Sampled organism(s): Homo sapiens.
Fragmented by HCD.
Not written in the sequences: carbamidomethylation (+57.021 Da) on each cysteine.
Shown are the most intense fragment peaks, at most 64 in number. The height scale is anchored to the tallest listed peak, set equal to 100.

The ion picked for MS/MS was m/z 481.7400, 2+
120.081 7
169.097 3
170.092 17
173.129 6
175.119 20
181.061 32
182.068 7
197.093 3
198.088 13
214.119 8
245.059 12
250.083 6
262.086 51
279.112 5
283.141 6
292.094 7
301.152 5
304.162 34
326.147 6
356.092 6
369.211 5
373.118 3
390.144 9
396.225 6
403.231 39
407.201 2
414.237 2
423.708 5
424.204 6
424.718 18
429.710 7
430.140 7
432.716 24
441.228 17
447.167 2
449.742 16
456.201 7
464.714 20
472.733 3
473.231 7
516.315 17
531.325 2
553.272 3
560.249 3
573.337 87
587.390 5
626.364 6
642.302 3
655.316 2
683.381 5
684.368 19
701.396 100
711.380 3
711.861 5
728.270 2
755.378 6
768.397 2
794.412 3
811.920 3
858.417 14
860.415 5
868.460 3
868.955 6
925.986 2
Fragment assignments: 175.119 -> y1 +R, 304.162 -> y2 +E, 403.231 -> y3 +V, 516.315 -> y4 +L, 573.337 -> y5 +G, 701.396 -> y6 +Q, 424.718 -> y7++ +M(+15.99), 262.086 -> b2 +NM(+15.99), 390.144 -> b3 +Q, 447.167 -> b4 +G, 560.249 -> b5 +L, 683.381 -> y6-H2O, 684.368 -> y6-NH3, 198.088 -> b2-CH4SO, 245.059 -> b2-NH3, 326.147 -> b3-CH4SO, 373.118 -> b3-NH3, 430.140 -> b4-NH3, 449.742 -> p-CH4SO++, 472.733 -> p-H2O++, 473.231 -> p-NH3++
Proposed peptides:
#1 NM(+15.99)QGLVER (0.99)
PTMs: oxidation on M2 | Chemical formula: C38H67N13O14S | Calculated monoisotopic mass: 961.4651 Da | Precursor error: +0.3 ppm | Intensity explained: 61% | Cleavages seen: 7 of 7 | Protein: Adenylyl cyclase-associated protein 2 (CAP2, P40123) | Protein positions: 3-10 | Residues the ladder does not order: none